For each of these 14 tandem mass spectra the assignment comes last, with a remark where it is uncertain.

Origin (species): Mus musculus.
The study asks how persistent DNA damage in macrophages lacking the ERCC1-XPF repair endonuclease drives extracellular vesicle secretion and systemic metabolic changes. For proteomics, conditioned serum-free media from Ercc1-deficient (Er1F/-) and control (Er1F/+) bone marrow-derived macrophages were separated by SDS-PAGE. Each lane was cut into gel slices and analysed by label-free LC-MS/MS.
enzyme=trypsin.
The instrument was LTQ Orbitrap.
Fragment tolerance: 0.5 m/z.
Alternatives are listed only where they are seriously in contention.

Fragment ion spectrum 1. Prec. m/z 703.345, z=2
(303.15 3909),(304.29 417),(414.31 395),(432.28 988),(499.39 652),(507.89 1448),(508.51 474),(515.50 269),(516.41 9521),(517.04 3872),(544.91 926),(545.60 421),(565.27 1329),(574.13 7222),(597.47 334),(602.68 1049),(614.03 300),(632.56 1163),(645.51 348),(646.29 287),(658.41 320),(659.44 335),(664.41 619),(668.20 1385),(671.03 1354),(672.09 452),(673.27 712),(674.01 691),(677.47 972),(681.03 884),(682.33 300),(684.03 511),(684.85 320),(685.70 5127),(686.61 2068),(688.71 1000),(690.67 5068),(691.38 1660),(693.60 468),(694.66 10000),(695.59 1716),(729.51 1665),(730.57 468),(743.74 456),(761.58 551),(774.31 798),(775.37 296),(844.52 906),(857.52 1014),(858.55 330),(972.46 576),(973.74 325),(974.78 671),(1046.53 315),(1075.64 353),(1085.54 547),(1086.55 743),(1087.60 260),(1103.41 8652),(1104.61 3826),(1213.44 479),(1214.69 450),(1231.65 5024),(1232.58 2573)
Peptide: unassigned

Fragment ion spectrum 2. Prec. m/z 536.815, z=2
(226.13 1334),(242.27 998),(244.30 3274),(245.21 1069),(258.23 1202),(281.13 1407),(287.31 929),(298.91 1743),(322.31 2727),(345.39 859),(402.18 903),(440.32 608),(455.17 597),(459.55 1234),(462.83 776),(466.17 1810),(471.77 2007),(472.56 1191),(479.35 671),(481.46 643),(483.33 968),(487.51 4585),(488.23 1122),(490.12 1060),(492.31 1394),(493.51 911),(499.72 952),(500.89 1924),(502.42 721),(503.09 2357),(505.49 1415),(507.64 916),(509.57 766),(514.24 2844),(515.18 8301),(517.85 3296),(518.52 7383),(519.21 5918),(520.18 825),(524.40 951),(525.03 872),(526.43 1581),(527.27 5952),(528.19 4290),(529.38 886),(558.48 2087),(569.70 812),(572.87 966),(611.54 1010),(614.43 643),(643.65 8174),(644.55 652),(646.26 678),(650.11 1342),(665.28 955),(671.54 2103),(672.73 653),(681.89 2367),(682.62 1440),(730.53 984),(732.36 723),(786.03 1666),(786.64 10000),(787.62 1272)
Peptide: (+57.02)-TKDIVNGLR (doubtful)
What each peak is: 786.64 = y7, 515.18 = b4, 671.54 = y6, 558.48 = y5, 787.62 = y7 13C, 459.55 = y4, 287.31 = b2, 402.18 = b3, 345.39 = y3, 672.73 = y6 13C, 614.43 = b5

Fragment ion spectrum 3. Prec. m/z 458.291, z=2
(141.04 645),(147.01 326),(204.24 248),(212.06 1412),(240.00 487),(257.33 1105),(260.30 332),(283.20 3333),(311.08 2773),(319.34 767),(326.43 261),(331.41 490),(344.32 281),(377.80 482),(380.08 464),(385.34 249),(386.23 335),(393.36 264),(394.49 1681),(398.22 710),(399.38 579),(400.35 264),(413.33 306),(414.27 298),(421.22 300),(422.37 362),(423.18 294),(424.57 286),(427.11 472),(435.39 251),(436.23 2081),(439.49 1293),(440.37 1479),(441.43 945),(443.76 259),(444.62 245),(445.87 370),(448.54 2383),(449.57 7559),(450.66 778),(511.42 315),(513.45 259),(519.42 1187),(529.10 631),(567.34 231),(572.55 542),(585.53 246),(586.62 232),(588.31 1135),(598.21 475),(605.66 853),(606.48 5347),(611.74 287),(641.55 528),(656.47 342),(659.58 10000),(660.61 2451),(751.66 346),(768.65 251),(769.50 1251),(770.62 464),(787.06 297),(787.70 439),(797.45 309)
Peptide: (+57.02)-AKSQIALK (leaning)
What each peak is: 659.58 = y6, 449.57 = parent-H2O^2, 660.61 = y6 13C, 394.49 = y7^2, 769.50 = b7, 257.33 = b2, 572.55 = y5, 641.55 = y6-H2O, 331.41 = y3, 787.70 = y7, 751.66 = b7-H2O, 656.47 = b6, 260.30 = y2, 344.32 = b3, 326.43 = b3-H2O, 585.53 = b5

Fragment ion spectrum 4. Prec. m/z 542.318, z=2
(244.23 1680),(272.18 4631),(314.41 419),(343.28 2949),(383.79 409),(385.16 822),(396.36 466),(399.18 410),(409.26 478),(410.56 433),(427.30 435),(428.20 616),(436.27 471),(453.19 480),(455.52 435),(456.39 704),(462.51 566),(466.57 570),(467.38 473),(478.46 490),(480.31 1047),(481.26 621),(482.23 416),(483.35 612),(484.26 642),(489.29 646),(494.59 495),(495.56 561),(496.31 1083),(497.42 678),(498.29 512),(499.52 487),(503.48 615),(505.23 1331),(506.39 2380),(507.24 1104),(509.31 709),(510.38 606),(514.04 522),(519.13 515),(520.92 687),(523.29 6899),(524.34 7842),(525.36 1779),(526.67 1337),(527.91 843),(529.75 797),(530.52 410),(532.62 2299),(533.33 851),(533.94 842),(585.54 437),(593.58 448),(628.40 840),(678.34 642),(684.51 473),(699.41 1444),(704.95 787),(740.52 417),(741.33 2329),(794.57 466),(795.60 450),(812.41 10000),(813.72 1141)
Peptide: (+57.02)-TILNELAPR (leaning)
What each peak is: 812.41 = y7 or b7, 272.18 = y2 or b2, 343.28 = y3, 741.33 = b6, 244.23 = a2, 699.41 = y6, 533.33 = parent-H2O^2, 628.40 = b5, 385.16 = b3, 456.39 = y4

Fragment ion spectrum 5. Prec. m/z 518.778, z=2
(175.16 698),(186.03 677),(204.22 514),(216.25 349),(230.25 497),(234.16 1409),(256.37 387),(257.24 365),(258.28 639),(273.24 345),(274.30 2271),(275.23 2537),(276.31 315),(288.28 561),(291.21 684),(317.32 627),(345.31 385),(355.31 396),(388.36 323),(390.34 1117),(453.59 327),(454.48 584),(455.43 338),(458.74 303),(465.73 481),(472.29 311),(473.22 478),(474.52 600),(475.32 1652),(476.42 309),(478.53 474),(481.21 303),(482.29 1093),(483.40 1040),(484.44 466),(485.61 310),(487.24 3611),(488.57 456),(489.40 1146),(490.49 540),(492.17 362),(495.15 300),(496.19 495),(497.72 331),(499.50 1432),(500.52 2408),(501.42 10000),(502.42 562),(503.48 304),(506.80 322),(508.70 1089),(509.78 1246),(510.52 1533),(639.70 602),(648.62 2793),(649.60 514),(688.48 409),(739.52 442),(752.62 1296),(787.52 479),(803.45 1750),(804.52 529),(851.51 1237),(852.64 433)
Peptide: (+57.02)-KVM(+15.99)ELESK (doubtful)
What each peak is: 803.45 = b6, 234.16 = y2, 509.78 = parent-H2O^2, 851.51 = y7, 804.52 = b6 13C, 852.64 = y7 13C, 345.31 = y3-H2O, 216.25 = y2-H2O

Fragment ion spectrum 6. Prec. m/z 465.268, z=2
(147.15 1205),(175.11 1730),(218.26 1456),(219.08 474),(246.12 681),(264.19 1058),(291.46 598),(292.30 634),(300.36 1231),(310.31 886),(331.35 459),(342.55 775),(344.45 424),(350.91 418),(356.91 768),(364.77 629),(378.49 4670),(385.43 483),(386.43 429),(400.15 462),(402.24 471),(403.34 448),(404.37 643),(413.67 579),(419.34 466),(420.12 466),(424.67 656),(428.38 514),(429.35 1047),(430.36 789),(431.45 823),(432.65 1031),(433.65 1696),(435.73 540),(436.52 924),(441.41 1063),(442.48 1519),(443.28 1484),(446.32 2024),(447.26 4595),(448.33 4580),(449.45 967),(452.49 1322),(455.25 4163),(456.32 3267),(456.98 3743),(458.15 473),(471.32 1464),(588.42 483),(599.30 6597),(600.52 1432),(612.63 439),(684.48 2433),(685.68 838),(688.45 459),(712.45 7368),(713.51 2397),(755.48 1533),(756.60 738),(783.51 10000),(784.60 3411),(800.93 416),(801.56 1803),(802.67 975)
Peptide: (+57.02)-RQEQIAK (doubtful)
What each peak is: 783.51 = b6, 712.45 = b5, 599.30 = b4, 784.60 = b6 13C, 684.48 = a5, 713.51 = b5 13C, 755.48 = a6, 471.32 = b3, 218.26 = y2, 300.36 = b4^2, 147.15 = y1, 588.42 = y5, 331.35 = y3

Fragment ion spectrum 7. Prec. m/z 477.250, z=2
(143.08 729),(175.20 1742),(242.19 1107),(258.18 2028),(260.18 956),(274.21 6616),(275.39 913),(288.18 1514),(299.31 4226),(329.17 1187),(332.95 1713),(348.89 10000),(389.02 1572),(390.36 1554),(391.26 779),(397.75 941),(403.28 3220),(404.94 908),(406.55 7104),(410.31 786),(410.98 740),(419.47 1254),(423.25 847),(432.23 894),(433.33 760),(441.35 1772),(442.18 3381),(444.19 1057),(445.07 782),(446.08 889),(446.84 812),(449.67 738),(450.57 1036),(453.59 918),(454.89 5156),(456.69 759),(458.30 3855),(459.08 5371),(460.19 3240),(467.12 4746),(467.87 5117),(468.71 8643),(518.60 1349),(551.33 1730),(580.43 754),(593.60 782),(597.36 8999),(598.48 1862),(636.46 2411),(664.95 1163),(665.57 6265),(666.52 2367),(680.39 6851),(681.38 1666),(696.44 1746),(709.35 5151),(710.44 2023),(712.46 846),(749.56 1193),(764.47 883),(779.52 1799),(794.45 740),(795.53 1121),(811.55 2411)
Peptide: AADVH(+57.02)EVR (leaning)
What each peak is: 348.89 = y5^2, 597.36 = y4, 406.55 = y6^2, 680.39 = b6, 274.21 = y2, 299.31 = y4^2, 403.28 = y3, 811.55 = y6, 258.18 = b3, 598.48 = y4 13C, 779.52 = b7, 696.44 = y5, 175.20 = y1, 551.33 = b5, 681.38 = b6 13C, 580.43 = y4-NH3, 794.45 = y6-NH3, 143.08 = b2

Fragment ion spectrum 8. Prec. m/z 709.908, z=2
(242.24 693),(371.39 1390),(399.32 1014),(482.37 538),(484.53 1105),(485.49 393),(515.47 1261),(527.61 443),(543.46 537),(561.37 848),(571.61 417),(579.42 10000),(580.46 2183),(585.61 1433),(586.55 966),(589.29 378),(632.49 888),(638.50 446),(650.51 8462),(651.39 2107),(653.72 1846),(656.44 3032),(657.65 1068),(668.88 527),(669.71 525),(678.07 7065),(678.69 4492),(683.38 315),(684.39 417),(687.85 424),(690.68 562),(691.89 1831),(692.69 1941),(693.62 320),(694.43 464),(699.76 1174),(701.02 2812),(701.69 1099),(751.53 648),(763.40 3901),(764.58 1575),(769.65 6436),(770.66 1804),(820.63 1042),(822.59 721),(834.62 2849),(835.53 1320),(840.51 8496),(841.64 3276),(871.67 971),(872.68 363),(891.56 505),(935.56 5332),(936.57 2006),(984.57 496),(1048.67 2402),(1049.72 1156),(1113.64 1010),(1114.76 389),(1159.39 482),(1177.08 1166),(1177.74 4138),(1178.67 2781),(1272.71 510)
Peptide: no peptide assigned

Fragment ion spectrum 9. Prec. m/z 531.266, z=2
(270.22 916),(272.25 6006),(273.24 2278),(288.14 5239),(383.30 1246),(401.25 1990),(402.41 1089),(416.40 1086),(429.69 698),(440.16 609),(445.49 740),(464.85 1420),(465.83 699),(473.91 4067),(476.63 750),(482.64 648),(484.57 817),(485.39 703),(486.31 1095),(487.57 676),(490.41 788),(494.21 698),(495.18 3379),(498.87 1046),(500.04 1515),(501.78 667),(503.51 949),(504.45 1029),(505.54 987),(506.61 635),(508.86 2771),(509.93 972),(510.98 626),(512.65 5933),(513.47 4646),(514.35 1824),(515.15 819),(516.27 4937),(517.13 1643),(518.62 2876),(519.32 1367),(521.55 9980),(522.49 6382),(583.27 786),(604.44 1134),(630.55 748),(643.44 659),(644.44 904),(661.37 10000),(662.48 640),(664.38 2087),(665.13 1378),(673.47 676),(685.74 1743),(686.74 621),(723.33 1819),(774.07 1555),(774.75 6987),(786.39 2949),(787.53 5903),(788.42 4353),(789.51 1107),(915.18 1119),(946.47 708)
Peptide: DD(+57.02)LGNTLEK (tentative); else (+57.02)-DDLGNTLEK (doubtful); else D(+57.02)DLGNTLEK (doubtful)
Too few site-determining ions to place the modification firmly.
What each peak is for the first candidate: 661.37 = y6, 288.14 = b2, 473.91 = y8^2, 786.39 = b7, 401.25 = b3, 604.44 = y5, 490.41 = y4, 946.47 = y8, 643.44 = y6-H2O, 662.48 = y6 13C, 440.16 = b4-H2O

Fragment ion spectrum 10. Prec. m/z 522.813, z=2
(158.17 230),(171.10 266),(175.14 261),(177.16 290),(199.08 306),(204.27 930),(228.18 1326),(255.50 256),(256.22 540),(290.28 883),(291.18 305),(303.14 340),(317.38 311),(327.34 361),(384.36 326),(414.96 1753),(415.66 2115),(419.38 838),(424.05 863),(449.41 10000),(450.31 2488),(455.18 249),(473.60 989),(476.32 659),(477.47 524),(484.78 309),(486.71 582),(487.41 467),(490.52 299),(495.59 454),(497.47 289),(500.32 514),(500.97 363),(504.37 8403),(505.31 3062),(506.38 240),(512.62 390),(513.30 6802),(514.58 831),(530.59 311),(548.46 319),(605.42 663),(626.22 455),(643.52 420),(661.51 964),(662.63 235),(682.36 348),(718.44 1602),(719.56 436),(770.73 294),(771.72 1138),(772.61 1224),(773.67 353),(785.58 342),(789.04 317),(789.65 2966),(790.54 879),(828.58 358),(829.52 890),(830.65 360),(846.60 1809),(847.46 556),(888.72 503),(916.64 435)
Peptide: unidentified

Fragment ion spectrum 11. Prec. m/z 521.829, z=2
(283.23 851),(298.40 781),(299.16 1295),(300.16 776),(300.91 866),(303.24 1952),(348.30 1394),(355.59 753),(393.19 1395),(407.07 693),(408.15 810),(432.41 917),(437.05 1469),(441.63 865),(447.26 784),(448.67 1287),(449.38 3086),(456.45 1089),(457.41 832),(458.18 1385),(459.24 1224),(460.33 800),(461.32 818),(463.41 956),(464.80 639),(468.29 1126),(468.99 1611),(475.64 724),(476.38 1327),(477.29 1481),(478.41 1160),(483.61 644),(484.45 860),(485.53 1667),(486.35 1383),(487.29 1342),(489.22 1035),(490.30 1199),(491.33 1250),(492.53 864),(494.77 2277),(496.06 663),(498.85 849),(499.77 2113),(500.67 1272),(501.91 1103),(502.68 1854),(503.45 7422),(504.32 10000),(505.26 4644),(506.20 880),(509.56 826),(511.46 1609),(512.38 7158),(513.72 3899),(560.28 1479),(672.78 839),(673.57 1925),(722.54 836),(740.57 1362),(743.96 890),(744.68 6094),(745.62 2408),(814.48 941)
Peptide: (+57.02)-LKALKEQR (leaning)
What each peak is: 512.38 = parent-H2O^2, 744.68 = y6, 513.72 = parent-NH3^2, 745.62 = y6 13C, 303.24 = y2, 673.57 = y5, 560.28 = y4, 437.05 = y7^2, 740.57 = b6, 299.16 = b2, 432.41 = y3, 722.54 = b6-H2O, 483.61 = b4

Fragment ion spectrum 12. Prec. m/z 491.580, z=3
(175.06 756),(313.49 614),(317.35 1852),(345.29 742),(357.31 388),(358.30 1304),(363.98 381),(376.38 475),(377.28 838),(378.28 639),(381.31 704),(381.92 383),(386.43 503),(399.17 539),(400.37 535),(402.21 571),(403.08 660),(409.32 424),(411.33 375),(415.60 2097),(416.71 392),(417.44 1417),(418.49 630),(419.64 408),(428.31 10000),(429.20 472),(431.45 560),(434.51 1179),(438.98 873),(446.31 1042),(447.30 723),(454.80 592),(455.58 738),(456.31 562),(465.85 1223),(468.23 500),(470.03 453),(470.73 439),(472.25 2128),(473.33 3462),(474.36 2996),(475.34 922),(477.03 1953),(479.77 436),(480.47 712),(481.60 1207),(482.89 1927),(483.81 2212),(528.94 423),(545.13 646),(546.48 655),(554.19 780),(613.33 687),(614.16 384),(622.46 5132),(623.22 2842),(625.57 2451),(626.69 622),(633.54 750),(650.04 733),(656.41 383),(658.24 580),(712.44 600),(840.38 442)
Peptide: (+57.02)-TAHETDKSEGGKR (leaning)
What each peak is: 622.46 = y11^2, 415.60 = y11^3, 317.35 = y6^2, 417.44 = y4, 438.98 = y8^2, 633.54 = y6, 381.31 = y7^2, 546.48 = y5, 712.44 = b6, 840.38 = b7, 528.94 = b9^2

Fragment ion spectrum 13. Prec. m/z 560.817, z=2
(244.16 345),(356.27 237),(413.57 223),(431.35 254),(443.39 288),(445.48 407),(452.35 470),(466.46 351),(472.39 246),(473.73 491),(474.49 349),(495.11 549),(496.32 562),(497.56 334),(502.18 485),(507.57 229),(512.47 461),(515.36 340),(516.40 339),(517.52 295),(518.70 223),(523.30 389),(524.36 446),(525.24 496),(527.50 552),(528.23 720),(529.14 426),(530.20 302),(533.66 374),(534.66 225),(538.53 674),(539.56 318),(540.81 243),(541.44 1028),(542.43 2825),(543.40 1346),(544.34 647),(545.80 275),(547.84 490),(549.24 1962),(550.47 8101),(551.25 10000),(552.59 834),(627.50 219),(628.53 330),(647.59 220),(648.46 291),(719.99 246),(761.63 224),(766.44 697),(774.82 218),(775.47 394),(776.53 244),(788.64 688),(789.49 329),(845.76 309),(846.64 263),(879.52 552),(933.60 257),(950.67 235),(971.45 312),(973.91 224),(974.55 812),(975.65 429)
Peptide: (+57.02)-LANRLYGEK (tentative)
What each peak is: 552.59 = parent-NH3^2, 974.55 = b8, 788.64 = b6, 496.32 = y4, 879.52 = y7, 512.47 = b4, 975.65 = b8 13C, 789.49 = b6 13C, 356.27 = b3

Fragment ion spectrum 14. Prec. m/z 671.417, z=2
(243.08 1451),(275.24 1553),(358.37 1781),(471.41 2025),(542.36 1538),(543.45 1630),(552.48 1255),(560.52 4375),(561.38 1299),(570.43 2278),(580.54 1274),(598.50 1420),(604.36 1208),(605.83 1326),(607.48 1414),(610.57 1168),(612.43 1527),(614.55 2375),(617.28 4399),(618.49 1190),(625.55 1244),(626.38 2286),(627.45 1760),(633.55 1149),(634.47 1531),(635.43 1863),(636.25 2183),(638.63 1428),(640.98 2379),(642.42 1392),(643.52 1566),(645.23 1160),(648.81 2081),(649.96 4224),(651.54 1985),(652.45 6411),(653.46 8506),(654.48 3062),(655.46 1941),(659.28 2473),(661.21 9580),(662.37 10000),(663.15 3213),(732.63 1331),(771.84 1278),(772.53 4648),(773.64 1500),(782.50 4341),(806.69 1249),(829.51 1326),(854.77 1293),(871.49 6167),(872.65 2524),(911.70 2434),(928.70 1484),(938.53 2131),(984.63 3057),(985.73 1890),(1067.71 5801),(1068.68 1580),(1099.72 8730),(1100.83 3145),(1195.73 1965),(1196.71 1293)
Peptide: (+57.02)-GKDIVVLGVEKK (leaning)
What each peak is: 662.37 = parent-H2O^2, 1099.72 = y10, 871.49 = y8, 1067.71 = b10, 772.53 = y7, 560.52 = y5, 782.50 = b7, 1100.83 = y10 13C, 984.63 = y9, 872.65 = y8 13C, 614.55 = y11^2, 570.43 = b5, 938.53 = b9, 471.41 = b4, 651.54 = b6-H2O, 1195.73 = b11, 985.73 = y9 13C, 358.37 = b3, 543.45 = y5-NH3, 1068.68 = b10 13C, 275.24 = y2, 542.36 = a5 or y5-H2O, 773.64 = y7 13C, 243.08 = b2, 561.38 = y5 13C, 1196.71 = b11 13C, 552.48 = b5-H2O